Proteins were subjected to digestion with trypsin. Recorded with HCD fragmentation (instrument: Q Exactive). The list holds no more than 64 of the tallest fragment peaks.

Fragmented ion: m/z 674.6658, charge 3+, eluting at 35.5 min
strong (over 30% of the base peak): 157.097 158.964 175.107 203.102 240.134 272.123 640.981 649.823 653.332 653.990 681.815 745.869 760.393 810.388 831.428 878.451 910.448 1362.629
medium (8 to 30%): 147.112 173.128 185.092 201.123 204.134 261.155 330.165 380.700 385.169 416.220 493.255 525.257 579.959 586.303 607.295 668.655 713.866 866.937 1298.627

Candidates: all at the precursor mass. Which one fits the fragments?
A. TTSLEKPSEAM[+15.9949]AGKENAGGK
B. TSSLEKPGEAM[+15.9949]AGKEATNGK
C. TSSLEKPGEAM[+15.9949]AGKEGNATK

A: TTSLEKPSEAM[+15.9949]AGKENAGGK.

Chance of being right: 99%
Fragment annotation:
| m/z | ion |
|---|---|
| 147.112 | y1 |
| 173.128 | internal SL-CO |
| 175.107 | a2 |
| 185.092 | b2-H2O |
| 201.123 | internal SL |
| 203.102 | b2 |
| 204.134 | y2 |
| 261.155 | y3 |
| 272.123 | b3-H2O |
| 330.165 | internal SLE |
| 380.700 | y8++ |
| 385.169 | internal PSEA |
| 416.220 | y9++ |
| 493.255 | y11-CH4SO++ |
| 525.257 | y11++ |
| 607.295 | y18+++ |
| 640.981 | y19+++ |
| 649.823 | y14-CH4SO++ |
| 653.332 | precursor-CH4SO+++ |
| 668.655 | precursor-H2O+++ |
| 681.815 | y14++ |
| 713.866 | y15-CH4SO++ |
| 745.869 | y15++ |
| 760.393 | y8 |
| 810.388 | y16++ |
| 831.428 | y9 |
| 866.937 | y17++ |
| 878.451 | y18-CH4SO++ |
| 910.448 | y18++ |
| 1298.627 | y14-CH4SO |
| 1362.629 | y14 |